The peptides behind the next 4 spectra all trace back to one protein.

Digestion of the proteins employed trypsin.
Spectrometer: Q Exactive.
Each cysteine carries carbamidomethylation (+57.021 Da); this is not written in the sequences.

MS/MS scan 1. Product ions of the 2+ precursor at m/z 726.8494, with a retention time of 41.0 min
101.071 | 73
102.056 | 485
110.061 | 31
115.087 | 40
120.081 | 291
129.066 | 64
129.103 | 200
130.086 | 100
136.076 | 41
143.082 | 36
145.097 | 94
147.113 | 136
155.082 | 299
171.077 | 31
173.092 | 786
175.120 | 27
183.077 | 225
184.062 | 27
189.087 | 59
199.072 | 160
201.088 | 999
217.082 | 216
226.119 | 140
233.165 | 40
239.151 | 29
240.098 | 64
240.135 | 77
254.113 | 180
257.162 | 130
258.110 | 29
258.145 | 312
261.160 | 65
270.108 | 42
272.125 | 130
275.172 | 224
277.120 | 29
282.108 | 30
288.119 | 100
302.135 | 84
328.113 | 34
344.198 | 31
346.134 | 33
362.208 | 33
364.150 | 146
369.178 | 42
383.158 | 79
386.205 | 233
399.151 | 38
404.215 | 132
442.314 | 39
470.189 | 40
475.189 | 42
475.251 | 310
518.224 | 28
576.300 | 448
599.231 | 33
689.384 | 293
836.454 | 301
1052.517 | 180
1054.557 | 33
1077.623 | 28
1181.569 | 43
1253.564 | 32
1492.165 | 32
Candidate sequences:
1) EAAESEFLTAEQK [99%]
Peak identities:
m/z 101.071: imm Q
m/z 102.056: a1
m/z 115.087: int AA-CO
m/z 120.081: imm F
m/z 129.103: y1-H2O
m/z 130.086: y1-NH3
m/z 143.082: int AA
m/z 147.113: y1
m/z 173.092: a2
m/z 183.077: b2-H2O
m/z 189.087: int ES-CO
m/z 199.072: int ES-H2O
m/z 201.088: b2
m/z 217.082: int ES
m/z 233.165: int FL-CO
m/z 240.098: int EQ-H2O
m/z 254.113: b3-H2O
m/z 257.162: y2-H2O
m/z 258.110: int EQ
m/z 258.145: y2-NH3
m/z 261.160: int FL
m/z 270.108: int AES-H2O
m/z 272.125: b3
m/z 275.172: y2
m/z 277.120: int EF
m/z 288.119: int AES
m/z 302.135: int TAE
m/z 344.198: int FLT-H2O
m/z 362.208: int FLT
m/z 364.150: int SEF
m/z 383.158: b4-H2O
m/z 386.205: y3-H2O
m/z 404.215: y3
m/z 470.189: b5-H2O
m/z 475.251: y4
m/z 576.300: y5
m/z 599.231: b6-H2O
m/z 689.384: y6
m/z 836.454: y7
m/z 1052.517: y9
m/z 1181.569: y10

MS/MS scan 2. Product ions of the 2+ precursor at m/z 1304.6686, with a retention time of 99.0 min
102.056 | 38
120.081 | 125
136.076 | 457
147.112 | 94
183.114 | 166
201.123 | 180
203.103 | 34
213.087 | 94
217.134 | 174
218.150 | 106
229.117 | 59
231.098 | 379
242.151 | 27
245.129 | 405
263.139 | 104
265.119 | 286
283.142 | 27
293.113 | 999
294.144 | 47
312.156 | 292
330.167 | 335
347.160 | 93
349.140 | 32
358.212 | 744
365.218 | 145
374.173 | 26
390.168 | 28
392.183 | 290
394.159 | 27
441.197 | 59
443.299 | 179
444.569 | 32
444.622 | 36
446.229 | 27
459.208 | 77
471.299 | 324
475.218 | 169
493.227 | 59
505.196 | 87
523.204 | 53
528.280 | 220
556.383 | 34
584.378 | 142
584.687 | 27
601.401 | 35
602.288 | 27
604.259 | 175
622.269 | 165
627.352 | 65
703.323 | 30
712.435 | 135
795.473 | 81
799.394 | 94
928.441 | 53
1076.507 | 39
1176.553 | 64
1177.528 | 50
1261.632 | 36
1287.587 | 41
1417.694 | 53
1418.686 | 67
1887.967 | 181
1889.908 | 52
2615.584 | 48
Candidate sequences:
1) YEVTEVPFLILQTFEGDVYFAK [99%]
Peak identities:
m/z 102.056: imm E
m/z 120.081: imm F
m/z 136.076: imm Y
m/z 147.112: y1
m/z 201.123: y2-NH3
m/z 203.103: int TE-CO
m/z 213.087: int TE-H2O
m/z 217.134: int PF-CO
m/z 218.150: y2
m/z 229.117: int EV
m/z 231.098: int TE
m/z 242.151: int LQ
m/z 245.129: int PF
m/z 263.139: int VY
m/z 265.119: a2
m/z 293.113: b2
m/z 312.156: int EVT-H2O
m/z 330.167: int EVT
m/z 358.212: int PFL
m/z 365.218: y3
m/z 374.173: b3-H2O
m/z 392.183: b3
m/z 459.208: int EVTE
m/z 475.218: b4-H2O
m/z 493.227: b4
m/z 528.280: y4
m/z 584.378: int PFLIL
m/z 604.259: b5-H2O
m/z 622.269: b5
m/z 627.352: y5
m/z 703.323: b6-H2O
m/z 712.435: int PFLILQ
m/z 799.394: y7
m/z 928.441: y8
m/z 1176.553: y10
m/z 1287.587: y11-NH3
m/z 1417.694: y12
m/z 1418.686: y12 iso1
m/z 1887.967: y16

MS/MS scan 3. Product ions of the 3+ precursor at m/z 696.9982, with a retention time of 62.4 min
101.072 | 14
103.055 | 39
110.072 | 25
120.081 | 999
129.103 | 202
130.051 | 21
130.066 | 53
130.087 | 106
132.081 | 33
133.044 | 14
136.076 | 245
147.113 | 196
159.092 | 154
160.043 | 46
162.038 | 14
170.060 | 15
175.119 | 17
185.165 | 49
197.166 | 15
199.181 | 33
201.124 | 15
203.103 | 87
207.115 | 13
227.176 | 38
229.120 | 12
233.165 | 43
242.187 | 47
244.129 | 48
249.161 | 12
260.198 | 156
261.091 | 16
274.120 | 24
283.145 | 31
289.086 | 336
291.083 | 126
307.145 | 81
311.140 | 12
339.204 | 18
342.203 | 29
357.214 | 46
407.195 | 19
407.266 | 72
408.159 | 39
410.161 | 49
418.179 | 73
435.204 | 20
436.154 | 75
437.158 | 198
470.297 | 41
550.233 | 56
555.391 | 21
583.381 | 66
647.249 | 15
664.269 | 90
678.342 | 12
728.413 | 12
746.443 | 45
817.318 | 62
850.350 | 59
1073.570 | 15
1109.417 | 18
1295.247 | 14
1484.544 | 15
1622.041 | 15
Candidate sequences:
1) KDLLLYFSGSDWNDQCK [99%]
Peak identities:
m/z 101.072: imm Q
m/z 120.081: imm F
m/z 129.103: y1-H2O
m/z 130.087: y1-NH3
m/z 133.044: imm C(cam)
m/z 136.076: imm Y
m/z 147.113: y1
m/z 159.092: imm W
m/z 199.181: int LL-CO
m/z 201.124: int DL-CO
m/z 227.176: int LL
m/z 229.120: int DL
m/z 244.129: b2
m/z 283.145: int YF-CO
m/z 307.145: y2
m/z 311.140: int YF
m/z 339.204: b3-H2O
m/z 342.203: int DLL
m/z 357.214: b3
m/z 418.179: y3-NH3
m/z 435.204: y3
m/z 470.297: b4
m/z 550.233: y4
m/z 583.381: b5
m/z 647.249: y5-NH3
m/z 664.269: y5
m/z 746.443: b6
m/z 850.350: y6
m/z 1109.417: y9

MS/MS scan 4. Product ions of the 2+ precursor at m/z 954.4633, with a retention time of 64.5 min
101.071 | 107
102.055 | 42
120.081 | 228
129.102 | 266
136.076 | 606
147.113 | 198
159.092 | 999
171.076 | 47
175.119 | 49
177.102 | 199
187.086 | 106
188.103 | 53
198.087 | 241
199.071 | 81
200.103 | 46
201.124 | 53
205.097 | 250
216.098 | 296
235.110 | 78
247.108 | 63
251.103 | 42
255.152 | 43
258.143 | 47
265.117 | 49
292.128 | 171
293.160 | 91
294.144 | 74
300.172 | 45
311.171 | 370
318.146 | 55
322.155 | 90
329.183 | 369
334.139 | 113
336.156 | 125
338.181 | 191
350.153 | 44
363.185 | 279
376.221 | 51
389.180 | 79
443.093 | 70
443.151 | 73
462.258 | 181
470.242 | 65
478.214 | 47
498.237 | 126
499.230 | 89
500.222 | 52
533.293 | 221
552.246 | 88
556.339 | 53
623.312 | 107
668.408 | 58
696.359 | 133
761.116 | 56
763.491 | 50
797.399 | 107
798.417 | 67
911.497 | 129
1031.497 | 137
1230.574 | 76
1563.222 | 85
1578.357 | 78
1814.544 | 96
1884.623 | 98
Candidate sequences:
1) QSLWYQAAYTYAVSEK [99%]
Peak identities:
m/z 101.071: a1
m/z 102.055: imm E
m/z 129.102: y1-H2O
m/z 136.076: imm Y
m/z 147.113: y1
m/z 159.092: imm W
m/z 188.103: a2
m/z 198.087: b2-H2O
m/z 199.071: b2-NH3
m/z 200.103: int QA
m/z 201.124: int SL
m/z 216.098: b2
m/z 235.110: int AY
m/z 247.108: int YT-H2O
m/z 258.143: y2-H2O
m/z 265.117: int YT
m/z 292.128: int YQ
m/z 300.172: int LW
m/z 311.171: b3-H2O
m/z 318.146: int AYT-H2O
m/z 329.183: b3
m/z 336.156: int AYT
m/z 363.185: y3
m/z 462.258: y4
m/z 498.237: b4-NH3
m/z 533.293: y5
m/z 696.359: y6
m/z 797.399: y7
m/z 1031.497: y9

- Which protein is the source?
  Thioredoxin family protein (FUT82_13840, A0A0B7GT42, Treponema phagedenis).

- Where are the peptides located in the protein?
  KDLLLYFSGSDWNDQCK (41-57), YEVTEVPFLILQTFEGDVYFAK (105-126), EAAESEFLTAEQK (235-247), QSLWYQAAYTYAVSEK (248-263).

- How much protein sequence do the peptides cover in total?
  Sequence coverage is 23% (68 of 302 residues).